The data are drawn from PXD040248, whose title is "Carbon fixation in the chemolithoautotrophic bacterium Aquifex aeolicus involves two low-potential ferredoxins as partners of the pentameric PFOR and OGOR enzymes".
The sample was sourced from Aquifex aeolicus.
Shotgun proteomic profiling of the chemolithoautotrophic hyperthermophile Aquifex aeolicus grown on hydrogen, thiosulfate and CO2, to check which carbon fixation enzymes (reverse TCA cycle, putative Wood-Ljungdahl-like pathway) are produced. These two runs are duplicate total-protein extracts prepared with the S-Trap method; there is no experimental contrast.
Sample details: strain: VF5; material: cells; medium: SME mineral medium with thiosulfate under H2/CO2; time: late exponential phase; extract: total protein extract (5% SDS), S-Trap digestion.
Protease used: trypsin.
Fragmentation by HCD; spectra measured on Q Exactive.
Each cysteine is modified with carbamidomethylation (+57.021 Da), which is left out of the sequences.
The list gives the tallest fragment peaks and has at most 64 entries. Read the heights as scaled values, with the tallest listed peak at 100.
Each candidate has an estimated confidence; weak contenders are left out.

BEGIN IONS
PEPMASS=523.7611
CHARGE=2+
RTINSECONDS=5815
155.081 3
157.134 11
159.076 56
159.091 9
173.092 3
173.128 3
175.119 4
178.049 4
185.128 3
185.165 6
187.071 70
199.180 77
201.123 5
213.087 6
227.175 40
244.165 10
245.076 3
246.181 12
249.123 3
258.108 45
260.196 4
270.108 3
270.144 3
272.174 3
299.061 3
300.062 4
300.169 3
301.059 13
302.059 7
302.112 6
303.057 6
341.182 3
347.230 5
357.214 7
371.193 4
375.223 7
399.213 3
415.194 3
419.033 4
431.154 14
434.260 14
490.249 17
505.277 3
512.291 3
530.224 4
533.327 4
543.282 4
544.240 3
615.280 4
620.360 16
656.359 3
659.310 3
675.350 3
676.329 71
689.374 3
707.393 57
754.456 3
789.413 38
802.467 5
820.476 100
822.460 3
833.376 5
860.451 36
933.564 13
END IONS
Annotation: 157.13 is internal AL-CO; 159.08 is a2; 159.09 is immonium W; 185.13 is internal AL; 187.07 is b2; 245.08 is internal DE; 246.18 is y2; 258.11 is b3; 272.17 is internal LW-CO; 300.17 is internal LW; 302.11 is internal WD; 357.21 is y3-H2O; 371.19 is b4; 375.22 is y3; 415.19 is internal LWD; 431.15 is internal WDE; 490.25 is y4; 530.22 is internal WDEV; 544.24 is internal LWDE; 676.33 is y5; 789.41 is y6; 860.45 is y7
Proposed peptide: DAALWDEVK
Confidence in the match: confident
Calculated monoisotopic mass: 1045.5080 Da
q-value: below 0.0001
Protein: Phosphate import ATP-binding protein PstB (pstB, O67154)
Position in protein: 136-144
Organism: Aquifex aeolicus
Precursor neutral mass: 1045.508 Da
Apparently also in the isolation window: LLLSSVSSLK (2+), giving 227.18 is b2; 260.20 is y2; 347.23 is y3; 434.26 is y4; 533.33 is y5; 620.36 is y6; 707.39 is y7; 820.48 is y8; 933.56 is y9